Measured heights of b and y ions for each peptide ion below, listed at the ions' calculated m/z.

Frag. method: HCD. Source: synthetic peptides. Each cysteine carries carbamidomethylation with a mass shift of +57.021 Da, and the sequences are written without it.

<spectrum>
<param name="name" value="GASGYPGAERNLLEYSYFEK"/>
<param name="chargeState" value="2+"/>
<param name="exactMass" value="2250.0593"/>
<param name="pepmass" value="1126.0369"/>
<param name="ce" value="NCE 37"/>
<peakList>
  <ion mz="129.066" intensity="172" annotation="b2"/>
  <ion mz="147.113" intensity="807" annotation="y1"/>
  <ion mz="216.098" intensity="172" annotation="b3"/>
  <ion mz="273.119" intensity="262" annotation="b4"/>
  <ion mz="276.155" intensity="666" annotation="y2"/>
  <ion mz="423.224" intensity="999" annotation="y3"/>
  <ion mz="436.183" intensity="303" annotation="b5"/>
  <ion mz="533.235" intensity="81" annotation="b6"/>
  <ion mz="586.287" intensity="363" annotation="y4"/>
  <ion mz="587.286" intensity="172" annotation="b12++"/>
  <ion mz="643.828" intensity="50" annotation="b13++"/>
  <ion mz="673.319" intensity="293" annotation="y5"/>
  <ion mz="708.349" intensity="40" annotation="b14++"/>
  <ion mz="836.383" intensity="182" annotation="y6"/>
  <ion mz="908.449" intensity="141" annotation="y15++"/>
  <ion mz="946.438" intensity="141" annotation="b10"/>
  <ion mz="965.425" intensity="151" annotation="y7"/>
  <ion mz="1060.481" intensity="121" annotation="b11"/>
  <ion mz="1062.008" intensity="61" annotation="y18++"/>
  <ion mz="1078.509" intensity="61" annotation="y8"/>
  <ion mz="1173.565" intensity="172" annotation="b12"/>
  <ion mz="1286.649" intensity="242" annotation="b13"/>
  <ion mz="1415.691" intensity="565" annotation="b14"/>
  <ion mz="1461.737" intensity="61" annotation="y11"/>
  <ion mz="1578.755" intensity="61" annotation="b15"/>
  <ion mz="1665.787" intensity="131" annotation="b16"/>
  <ion mz="1815.891" intensity="232" annotation="y15"/>
</peakList>
</spectrum>

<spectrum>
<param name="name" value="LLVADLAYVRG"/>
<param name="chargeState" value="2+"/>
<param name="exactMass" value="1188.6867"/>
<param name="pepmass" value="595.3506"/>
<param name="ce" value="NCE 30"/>
<peakList>
  <ion mz="227.175" intensity="999" annotation="b2"/>
  <ion mz="232.140" intensity="60" annotation="y2"/>
  <ion mz="326.244" intensity="190" annotation="b3"/>
  <ion mz="331.209" intensity="60" annotation="y3"/>
  <ion mz="397.281" intensity="30" annotation="b4"/>
  <ion mz="482.267" intensity="20" annotation="y9++"/>
  <ion mz="494.272" intensity="240" annotation="y4"/>
  <ion mz="512.308" intensity="50" annotation="b5"/>
  <ion mz="565.309" intensity="360" annotation="y5"/>
  <ion mz="678.393" intensity="320" annotation="y6"/>
  <ion mz="793.420" intensity="509" annotation="y7"/>
  <ion mz="864.457" intensity="929" annotation="y8"/>
  <ion mz="963.526" intensity="989" annotation="y9"/>
  <ion mz="1076.610" intensity="50" annotation="y10"/>
</peakList>
</spectrum>

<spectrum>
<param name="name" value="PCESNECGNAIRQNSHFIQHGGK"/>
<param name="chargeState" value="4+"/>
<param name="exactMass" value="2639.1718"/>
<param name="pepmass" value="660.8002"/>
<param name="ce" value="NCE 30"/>
<peakList>
  <ion mz="258.091" intensity="555" annotation="b2"/>
  <ion mz="261.156" intensity="222" annotation="y3"/>
  <ion mz="387.133" intensity="222" annotation="b3"/>
  <ion mz="398.215" intensity="111" annotation="y4"/>
  <ion mz="462.246" intensity="111" annotation="y8++"/>
  <ion mz="526.273" intensity="222" annotation="y5"/>
  <ion mz="618.925" intensity="222" annotation="b16+++"/>
  <ion mz="639.357" intensity="444" annotation="y6"/>
  <ion mz="641.983" intensity="222" annotation="y17+++"/>
  <ion mz="667.948" intensity="222" annotation="b17+++"/>
  <ion mz="723.012" intensity="111" annotation="y19+++"/>
  <ion mz="748.329" intensity="222" annotation="b19+++"/>
  <ion mz="752.023" intensity="555" annotation="y20+++"/>
  <ion mz="786.426" intensity="555" annotation="y7"/>
  <ion mz="794.015" intensity="111" annotation="b20+++"/>
  <ion mz="795.037" intensity="777" annotation="y21+++"/>
  <ion mz="796.924" intensity="111" annotation="y14++"/>
  <ion mz="848.380" intensity="999" annotation="y22+++"/>
  <ion mz="859.354" intensity="222" annotation="b15++"/>
  <ion mz="882.456" intensity="333" annotation="y16++"/>
  <ion mz="927.884" intensity="111" annotation="b16++"/>
  <ion mz="962.471" intensity="222" annotation="y17++"/>
  <ion mz="1127.530" intensity="111" annotation="y20++"/>
</peakList>
</spectrum>

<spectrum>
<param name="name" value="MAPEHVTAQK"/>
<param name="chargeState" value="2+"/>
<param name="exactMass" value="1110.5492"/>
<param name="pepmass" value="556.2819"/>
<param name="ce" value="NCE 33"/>
<peakList>
  <ion mz="147.113" intensity="140" annotation="y1"/>
  <ion mz="203.085" intensity="130" annotation="b2"/>
  <ion mz="275.171" intensity="30" annotation="y2"/>
  <ion mz="342.195" intensity="170" annotation="y6++"/>
  <ion mz="346.208" intensity="50" annotation="y3"/>
  <ion mz="406.717" intensity="30" annotation="y7++"/>
  <ion mz="447.256" intensity="160" annotation="y4"/>
  <ion mz="455.243" intensity="999" annotation="y8++"/>
  <ion mz="490.762" intensity="140" annotation="y9++"/>
  <ion mz="546.325" intensity="140" annotation="y5"/>
  <ion mz="566.239" intensity="20" annotation="b5"/>
  <ion mz="665.308" intensity="30" annotation="b6"/>
  <ion mz="683.383" intensity="270" annotation="y6"/>
  <ion mz="812.426" intensity="130" annotation="y7"/>
  <ion mz="909.479" intensity="430" annotation="y8"/>
  <ion mz="965.451" intensity="20" annotation="b9"/>
  <ion mz="980.516" intensity="50" annotation="y9"/>
</peakList>
</spectrum>

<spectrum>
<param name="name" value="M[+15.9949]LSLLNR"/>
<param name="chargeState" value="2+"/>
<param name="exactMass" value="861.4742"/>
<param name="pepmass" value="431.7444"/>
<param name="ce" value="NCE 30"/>
<peakList>
  <ion mz="175.119" intensity="130" annotation="y1"/>
  <ion mz="261.127" intensity="170" annotation="b2"/>
  <ion mz="289.162" intensity="130" annotation="y2"/>
  <ion mz="348.159" intensity="40" annotation="b3"/>
  <ion mz="402.246" intensity="240" annotation="y3"/>
  <ion mz="515.330" intensity="230" annotation="y4"/>
  <ion mz="602.362" intensity="999" annotation="y5"/>
  <ion mz="715.446" intensity="160" annotation="y6"/>
</peakList>
</spectrum>

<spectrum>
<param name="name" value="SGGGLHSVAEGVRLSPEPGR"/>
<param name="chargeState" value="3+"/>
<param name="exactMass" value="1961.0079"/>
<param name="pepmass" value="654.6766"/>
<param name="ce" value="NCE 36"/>
<peakList>
  <ion mz="145.061" intensity="40" annotation="b2"/>
  <ion mz="175.119" intensity="140" annotation="y1"/>
  <ion mz="202.082" intensity="30" annotation="b3"/>
  <ion mz="259.104" intensity="210" annotation="b4"/>
  <ion mz="278.148" intensity="20" annotation="y5++"/>
  <ion mz="329.193" intensity="559" annotation="y3"/>
  <ion mz="372.188" intensity="40" annotation="b5"/>
  <ion mz="505.791" intensity="10" annotation="y9++"/>
  <ion mz="509.247" intensity="120" annotation="b6"/>
  <ion mz="534.301" intensity="250" annotation="y10++"/>
  <ion mz="555.289" intensity="100" annotation="y5"/>
  <ion mz="596.279" intensity="60" annotation="b7"/>
  <ion mz="598.823" intensity="50" annotation="y11++"/>
  <ion mz="604.313" intensity="20" annotation="b13++"/>
  <ion mz="634.341" intensity="200" annotation="y12++"/>
  <ion mz="642.321" intensity="90" annotation="y6"/>
  <ion mz="660.855" intensity="20" annotation="b14++"/>
  <ion mz="683.875" intensity="300" annotation="y13++"/>
  <ion mz="695.347" intensity="40" annotation="b8"/>
  <ion mz="704.371" intensity="20" annotation="b15++"/>
  <ion mz="727.392" intensity="999" annotation="y14++"/>
  <ion mz="755.405" intensity="70" annotation="y7"/>
  <ion mz="766.384" intensity="30" annotation="b9"/>
  <ion mz="795.921" intensity="509" annotation="y15++"/>
  <ion mz="817.418" intensity="60" annotation="b17++"/>
  <ion mz="852.463" intensity="40" annotation="y16++"/>
  <ion mz="880.974" intensity="30" annotation="y17++"/>
  <ion mz="894.455" intensity="40" annotation="b19++"/>
  <ion mz="909.484" intensity="30" annotation="y18++"/>
  <ion mz="911.506" intensity="20" annotation="y8"/>
  <ion mz="952.448" intensity="20" annotation="b11"/>
  <ion mz="1067.596" intensity="20" annotation="y10"/>
</peakList>
</spectrum>